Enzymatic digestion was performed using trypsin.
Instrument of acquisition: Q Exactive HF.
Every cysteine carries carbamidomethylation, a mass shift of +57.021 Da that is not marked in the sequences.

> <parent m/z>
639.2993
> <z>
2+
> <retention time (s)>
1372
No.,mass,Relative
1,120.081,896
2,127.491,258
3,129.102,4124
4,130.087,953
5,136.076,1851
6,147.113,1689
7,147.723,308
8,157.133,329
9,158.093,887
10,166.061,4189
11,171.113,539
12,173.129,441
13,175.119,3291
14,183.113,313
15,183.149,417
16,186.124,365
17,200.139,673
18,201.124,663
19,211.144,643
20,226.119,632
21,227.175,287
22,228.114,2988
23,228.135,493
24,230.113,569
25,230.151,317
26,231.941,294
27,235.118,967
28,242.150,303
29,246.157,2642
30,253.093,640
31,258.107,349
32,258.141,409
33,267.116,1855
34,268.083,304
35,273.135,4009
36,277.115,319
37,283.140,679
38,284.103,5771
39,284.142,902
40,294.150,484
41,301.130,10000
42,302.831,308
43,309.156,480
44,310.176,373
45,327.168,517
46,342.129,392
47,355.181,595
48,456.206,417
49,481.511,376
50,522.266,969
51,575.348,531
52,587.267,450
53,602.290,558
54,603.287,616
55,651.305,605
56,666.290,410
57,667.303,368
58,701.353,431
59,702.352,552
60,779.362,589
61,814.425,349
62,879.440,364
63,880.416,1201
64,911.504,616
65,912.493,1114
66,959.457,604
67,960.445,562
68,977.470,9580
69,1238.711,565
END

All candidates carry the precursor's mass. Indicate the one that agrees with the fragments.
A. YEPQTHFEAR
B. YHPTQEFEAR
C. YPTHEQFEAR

Pick B, YHPTQEFEAR. Matched b and y ion counts: 3 for A, 8 for B and 4 for C.

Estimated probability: 0.99
Annotated peaks:
y1+: 175.119
y2+: 246.157
y4+: 522.266
y5+: 651.305
y6+: 779.362
y7+: 880.416
y8+: 977.470
b2+: 301.130
y1-NH3+: 158.093
y8-H2O+: 959.457
y8-NH3+: 960.445
a2+: 273.135
int(TQ): 230.113
int(HP): 235.118
int(QE): 258.107
int(PTQ-H2O): 309.156
int(PTQ): 327.168
int(PTQE): 456.206
imm(F): 120.081
imm(Y): 136.076